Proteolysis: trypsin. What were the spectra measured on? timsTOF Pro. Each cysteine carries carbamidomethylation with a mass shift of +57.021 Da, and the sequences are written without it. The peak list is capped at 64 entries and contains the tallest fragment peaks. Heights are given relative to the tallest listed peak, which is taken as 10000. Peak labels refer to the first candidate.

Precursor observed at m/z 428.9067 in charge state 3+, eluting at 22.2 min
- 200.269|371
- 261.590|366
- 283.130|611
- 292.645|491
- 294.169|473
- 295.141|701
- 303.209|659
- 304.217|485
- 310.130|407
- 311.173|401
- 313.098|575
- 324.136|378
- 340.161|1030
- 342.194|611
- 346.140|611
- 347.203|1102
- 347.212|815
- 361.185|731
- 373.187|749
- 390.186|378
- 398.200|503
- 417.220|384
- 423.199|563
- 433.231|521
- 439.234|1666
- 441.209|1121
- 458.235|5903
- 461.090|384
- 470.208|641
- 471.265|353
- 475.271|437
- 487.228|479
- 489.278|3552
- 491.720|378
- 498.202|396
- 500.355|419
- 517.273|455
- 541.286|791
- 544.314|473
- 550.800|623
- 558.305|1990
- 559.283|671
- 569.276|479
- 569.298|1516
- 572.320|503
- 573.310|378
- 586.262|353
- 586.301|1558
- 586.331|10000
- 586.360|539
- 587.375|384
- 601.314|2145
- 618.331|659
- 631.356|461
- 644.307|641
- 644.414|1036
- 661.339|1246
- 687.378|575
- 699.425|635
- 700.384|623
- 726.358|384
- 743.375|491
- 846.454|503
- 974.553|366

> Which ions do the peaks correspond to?
m/z 303.209: y2
m/z 311.173: b3
m/z 340.161: internal PNAG
m/z 439.234: b5
m/z 471.265: y4-H2O
m/z 489.278: y4
m/z 558.305: a6
m/z 569.276: b6-NH3
m/z 569.298: y5-NH3
m/z 586.301: b6
m/z 586.331: y5
m/z 699.425: y6
m/z 974.553: y9

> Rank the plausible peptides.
{"VPNAGFIPADRK": "confident, 99%"}

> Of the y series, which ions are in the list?
y2, y4, y5, y6 and y9.

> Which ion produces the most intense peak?
Ion: y5. m/z: 586.331. Corresponds to the last 5 residues (PADRK), charge 1+.